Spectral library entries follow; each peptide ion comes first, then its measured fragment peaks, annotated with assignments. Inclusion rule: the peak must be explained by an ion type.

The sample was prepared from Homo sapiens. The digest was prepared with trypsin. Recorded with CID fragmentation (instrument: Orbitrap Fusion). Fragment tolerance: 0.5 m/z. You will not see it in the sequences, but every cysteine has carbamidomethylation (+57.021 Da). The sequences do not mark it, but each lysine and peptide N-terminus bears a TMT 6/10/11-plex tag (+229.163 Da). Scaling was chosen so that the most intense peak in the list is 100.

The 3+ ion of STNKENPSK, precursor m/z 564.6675
317.24 9 b1
376.26 24 y1
463.22 10 y2
509.97 83 b5^2
542.41 14 y3-H2O
558.97 100 precursor-H2O^3
560.39 40 y3
674.45 30 y4
688.62 25 y8^2
How sure: near certain, 99%

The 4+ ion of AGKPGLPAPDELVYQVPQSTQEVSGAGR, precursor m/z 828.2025
360.27 5 y4
447.35 8 y5
491.93 4 b6^2
576.01 5 b8^2
609.02 39 y12^2
658.64 6 y13^2
746.47 8 b11^2
802.93 17 b12^2
852.71 61 b13^2
904.54 5 y9
934.29 11 b14^2
991.53 6 y10
998.31 38 b15^2
1047.81 100 b16^2
1216.65 40 y12
1217.65 17 y12+i
1254.53 4 b20^2
How sure: near certain, 99%

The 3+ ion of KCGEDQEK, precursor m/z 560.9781
294.16 3 b1^2
376.26 11 y1
467.39 15 b4^2
505.36 4 y2
524.97 100 b5^2
555.32 18 precursor-H2O^3
589.02 5 b6^2
615.36 5 y3-H2O
616.34 7 y3-NH3
633.41 35 y3
634.36 8 y3+i
653.58 14 b7^2
748.39 8 y4
How sure: near certain, 99%